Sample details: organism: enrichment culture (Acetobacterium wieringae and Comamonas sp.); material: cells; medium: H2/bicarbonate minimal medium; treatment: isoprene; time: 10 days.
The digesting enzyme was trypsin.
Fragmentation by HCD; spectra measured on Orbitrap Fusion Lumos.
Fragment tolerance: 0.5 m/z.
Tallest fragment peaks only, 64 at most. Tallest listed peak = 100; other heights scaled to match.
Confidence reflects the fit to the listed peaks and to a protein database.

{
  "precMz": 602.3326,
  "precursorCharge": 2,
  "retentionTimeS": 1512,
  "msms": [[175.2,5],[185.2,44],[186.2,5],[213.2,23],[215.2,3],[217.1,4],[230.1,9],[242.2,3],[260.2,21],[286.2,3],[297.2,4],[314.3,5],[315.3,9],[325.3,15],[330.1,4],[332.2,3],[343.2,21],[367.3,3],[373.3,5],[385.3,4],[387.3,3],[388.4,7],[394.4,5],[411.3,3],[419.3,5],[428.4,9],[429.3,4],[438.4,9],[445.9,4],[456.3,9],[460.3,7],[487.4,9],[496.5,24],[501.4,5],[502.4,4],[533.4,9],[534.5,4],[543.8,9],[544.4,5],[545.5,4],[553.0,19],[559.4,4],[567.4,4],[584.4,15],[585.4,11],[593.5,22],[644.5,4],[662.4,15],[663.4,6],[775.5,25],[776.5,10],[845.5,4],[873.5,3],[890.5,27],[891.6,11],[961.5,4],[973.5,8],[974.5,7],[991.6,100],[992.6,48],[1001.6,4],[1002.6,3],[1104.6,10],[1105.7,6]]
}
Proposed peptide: VLTDLENSGKK, 99%
Mods: none | Formula: C51H90N14O19 | Explained intensity: 66% | Residues whose order the peaks leave open: G9-K11
Peak annotations: 332.2 -> y3, 419.3 -> y4, 533.4 -> y5, 662.4 -> y6, 775.5 -> y7, 388.4 -> y7++, 890.5 -> y8, 445.9 -> y8++, 991.6 -> y9, 496.5 -> y9++, 1104.6 -> y10, 553.0 -> y10++, 213.2 -> b2, 429.3 -> b4, 315.3 -> y3-NH3, 873.5 -> y8-NH3, 973.5 -> y9-H2O, 487.4 -> y9-H2O++, 297.2 -> b3-NH3, 411.3 -> b4-H2O, 185.2 -> a2, 286.2 -> a3, 593.5 -> precursor-H2O++, 534.5 -> y5 isotope, 663.4 -> y6 isotope, 776.5 -> y7 isotope, 891.6 -> y8 isotope, 992.6 -> y9 isotope, 1105.7 -> y10 isotope